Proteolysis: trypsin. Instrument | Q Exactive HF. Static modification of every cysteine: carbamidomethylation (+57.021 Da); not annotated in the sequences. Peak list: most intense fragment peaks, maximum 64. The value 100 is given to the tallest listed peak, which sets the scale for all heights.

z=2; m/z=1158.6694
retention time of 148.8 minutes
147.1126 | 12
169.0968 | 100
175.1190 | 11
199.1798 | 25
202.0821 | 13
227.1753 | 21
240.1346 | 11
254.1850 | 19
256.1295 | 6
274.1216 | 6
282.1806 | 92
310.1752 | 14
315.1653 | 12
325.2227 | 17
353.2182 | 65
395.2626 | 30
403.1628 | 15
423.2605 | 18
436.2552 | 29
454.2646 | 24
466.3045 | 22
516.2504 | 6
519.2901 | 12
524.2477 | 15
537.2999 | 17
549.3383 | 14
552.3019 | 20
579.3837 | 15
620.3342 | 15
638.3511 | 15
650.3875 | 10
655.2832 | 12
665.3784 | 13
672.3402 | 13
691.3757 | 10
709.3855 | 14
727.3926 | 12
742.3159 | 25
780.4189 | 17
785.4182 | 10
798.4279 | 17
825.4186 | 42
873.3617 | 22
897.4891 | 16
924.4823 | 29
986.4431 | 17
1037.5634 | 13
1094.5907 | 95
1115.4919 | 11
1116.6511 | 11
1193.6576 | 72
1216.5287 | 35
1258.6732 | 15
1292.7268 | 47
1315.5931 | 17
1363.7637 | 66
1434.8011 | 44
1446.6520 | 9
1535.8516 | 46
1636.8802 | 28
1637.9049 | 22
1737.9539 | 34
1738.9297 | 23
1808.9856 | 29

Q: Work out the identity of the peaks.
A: 169.0968 int(PA), 1094.5907 y9, 282.1806 int(IPA), 1193.6576 y10, 1363.7637 y12, 353.2182 int(PAIA), 1292.7268 y11, 1535.8516 y14, 1434.8011 y13, 825.4186 y6, 1737.9539 y16, 395.2626 b4, 1808.9856 y17, 924.4823 y7, 1636.8802 y15, 199.1798 a2, 454.2646 int(PAIAT), 227.1753 b2, 552.3019 y4, 423.2605 y3, 579.3837 b6, 403.1628 int(CLE), 638.3511 y11-17^2, 310.1752 y2, 709.3855 y13-17^2, 1037.5634 y8, 665.3784 y5, 147.1126 y1, 516.2504 int(CLEL), 274.1216 int(CL)

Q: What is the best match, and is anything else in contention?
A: IIPAIATTTAAVVGLVCLELYK 99%

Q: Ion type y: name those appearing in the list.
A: y1, y2, y3, y4, y5, y6, y7, y8, y9, y10, y11, y12, y13, y14, y15, y16 and y17.

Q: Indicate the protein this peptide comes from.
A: Ubiquitin-like modifier-activating enzyme 1 (UBA1, P22314), residues 890 to 911.

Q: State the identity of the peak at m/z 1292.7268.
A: The ion y11 gives the peak at m/z 1292.7268; it corresponds to the last 11 residues (VVGLVCLELYK), charge 1+.

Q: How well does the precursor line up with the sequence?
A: The m/z should be 1158.6660 in theory, so the error is +2.9 ppm.